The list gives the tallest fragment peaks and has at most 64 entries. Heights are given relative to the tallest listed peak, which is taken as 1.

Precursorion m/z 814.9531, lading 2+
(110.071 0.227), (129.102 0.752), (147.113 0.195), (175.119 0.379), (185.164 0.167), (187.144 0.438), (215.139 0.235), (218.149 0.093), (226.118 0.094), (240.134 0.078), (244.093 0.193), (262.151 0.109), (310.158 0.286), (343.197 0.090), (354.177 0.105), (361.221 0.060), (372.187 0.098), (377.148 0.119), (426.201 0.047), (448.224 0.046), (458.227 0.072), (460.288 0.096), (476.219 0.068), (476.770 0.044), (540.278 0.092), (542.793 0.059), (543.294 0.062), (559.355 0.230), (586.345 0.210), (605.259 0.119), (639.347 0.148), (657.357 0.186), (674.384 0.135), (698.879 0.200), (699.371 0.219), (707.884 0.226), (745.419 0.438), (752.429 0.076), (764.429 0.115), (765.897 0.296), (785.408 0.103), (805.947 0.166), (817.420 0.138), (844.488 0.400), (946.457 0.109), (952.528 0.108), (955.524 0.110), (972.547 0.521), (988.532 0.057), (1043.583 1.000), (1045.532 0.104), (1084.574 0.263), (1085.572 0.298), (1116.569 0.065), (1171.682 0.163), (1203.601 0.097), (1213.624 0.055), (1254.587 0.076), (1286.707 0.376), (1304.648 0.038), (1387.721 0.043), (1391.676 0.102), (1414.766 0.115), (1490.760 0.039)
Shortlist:
- TLQDKAQVADVVVSR	0.99
Formula: C69H121N21O24
Monoisotopic mass: 1627.8893 Da
Mass error: +1.4 ppm
Matched intensity: 60%
Cleavages seen: 14 of 14
Protein: Fatty acid synthase (FASN, P49327)
Protein positions: 1068-1082
Observed mass: 1627.892 Da
Identified fragments:
175.119	y(1)
187.144	a(2)
215.139	b(2)
244.093	QD internal
262.151	y(2)
343.197	b(3)
361.221	y(3)
372.187	QDK internal
458.227	b(4)
460.288	y(4)
559.355	y(5)
586.345	y(11)^2
639.347	b(6)-H2O
657.357	b(6)
674.384	y(6)
698.879	y(13)-H2O^2
699.371	y(13)-NH3^2
707.884	y(13)^2
745.419	y(7)
764.429	y(14)^2
785.408	b(7)
805.947	precursor-H2O^2
844.488	y(8)
955.524	b(9)
972.547	y(9)
1043.583	y(10)
1171.682	y(11)
1286.707	y(12)
1414.766	y(13)

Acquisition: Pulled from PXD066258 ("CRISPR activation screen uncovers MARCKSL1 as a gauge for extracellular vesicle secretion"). The sample was taken from Homo sapiens. Digestion enzyme: trypsin. Fragmentation mode: HCD.